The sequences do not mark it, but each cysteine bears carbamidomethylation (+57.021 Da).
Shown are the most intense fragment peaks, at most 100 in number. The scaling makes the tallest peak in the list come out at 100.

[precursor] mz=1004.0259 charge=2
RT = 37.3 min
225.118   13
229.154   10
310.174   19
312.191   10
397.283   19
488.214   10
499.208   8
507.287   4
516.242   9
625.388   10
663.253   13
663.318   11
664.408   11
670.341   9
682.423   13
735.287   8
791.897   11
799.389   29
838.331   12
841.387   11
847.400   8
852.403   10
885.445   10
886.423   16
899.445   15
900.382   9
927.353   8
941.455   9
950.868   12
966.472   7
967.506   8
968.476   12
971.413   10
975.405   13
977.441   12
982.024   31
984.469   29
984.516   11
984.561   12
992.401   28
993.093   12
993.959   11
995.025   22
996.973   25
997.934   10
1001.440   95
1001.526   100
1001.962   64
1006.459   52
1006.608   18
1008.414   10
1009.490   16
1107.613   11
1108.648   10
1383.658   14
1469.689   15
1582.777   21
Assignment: TPLIISGPAEKPSDQYYK
Chance of being right: 0.90
Not ruled out: n/a
Chemical formula: C92H143N21O29
Theoretical neutral mass: 2006.0361 Da
Share of listed intensity explained: 14%
Bonds covered: 6 of 17
Residues the ladder does not order: T1-L3, P8-Y16, Y17-K18
Interpreted peaks: y2 at 310.174, b3 at 312.191, b6 at 625.388, y11^2+ at 663.318, b7-18 at 664.408, b7 at 682.423, y14^2+ at 791.897, precursor-18^2+ at 995.025, y13 at 1469.689, y14 at 1582.777

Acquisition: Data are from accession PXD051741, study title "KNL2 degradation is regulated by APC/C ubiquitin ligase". Biological source: Arabidopsis thaliana. Sample details: extract: IgG bead affinity purification, in-gel tryptic digest. Digestion of the proteins employed trypsin. Recorded on maXis.